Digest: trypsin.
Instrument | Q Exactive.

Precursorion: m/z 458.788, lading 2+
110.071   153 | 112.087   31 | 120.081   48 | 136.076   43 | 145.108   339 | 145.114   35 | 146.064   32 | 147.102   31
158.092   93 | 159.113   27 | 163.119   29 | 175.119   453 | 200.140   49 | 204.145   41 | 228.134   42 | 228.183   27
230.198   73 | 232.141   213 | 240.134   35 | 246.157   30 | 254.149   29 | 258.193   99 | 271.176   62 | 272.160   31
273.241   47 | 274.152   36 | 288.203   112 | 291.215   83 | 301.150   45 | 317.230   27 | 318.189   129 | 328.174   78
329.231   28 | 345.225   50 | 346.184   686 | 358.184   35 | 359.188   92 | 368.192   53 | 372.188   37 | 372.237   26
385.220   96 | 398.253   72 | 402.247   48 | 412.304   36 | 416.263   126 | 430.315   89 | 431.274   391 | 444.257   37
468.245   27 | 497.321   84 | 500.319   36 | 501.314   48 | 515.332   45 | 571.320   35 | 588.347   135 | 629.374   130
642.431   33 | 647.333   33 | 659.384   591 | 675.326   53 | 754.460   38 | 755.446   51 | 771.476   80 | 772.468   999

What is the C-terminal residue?
Residue: arginine (R).

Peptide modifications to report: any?
Yes, record an iTRAQ 4-plex tag on the N-terminus.

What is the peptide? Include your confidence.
{"(+144.10)-LASVNLR": "99%"}

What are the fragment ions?
659.384: y6, 175.119: y1, 145.108: whole tag, 588.347: y5, 629.374: b5, 416.263: b3, 288.203: y2, 258.193: b1, 385.220: y3-NH3, 158.092: y1-NH3, 497.321: b4-H2O, 230.198: a1, 398.253: b3-H2O, 271.176: y2-NH3, 501.314: y4, 402.247: y3, 301.150: internal SVN, 515.332: b4, 372.188: internal ASVN, 571.320: y5-NH3, 112.087: immonium R-NH3, 329.231: b2

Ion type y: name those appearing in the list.
y1, y2, y3, y4, y5 and y6.

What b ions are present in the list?
b1, b2, b3, b4 and b5.

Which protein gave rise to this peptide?
Tektin-4 (Tekt4, Q149S1), residues 273 to 279.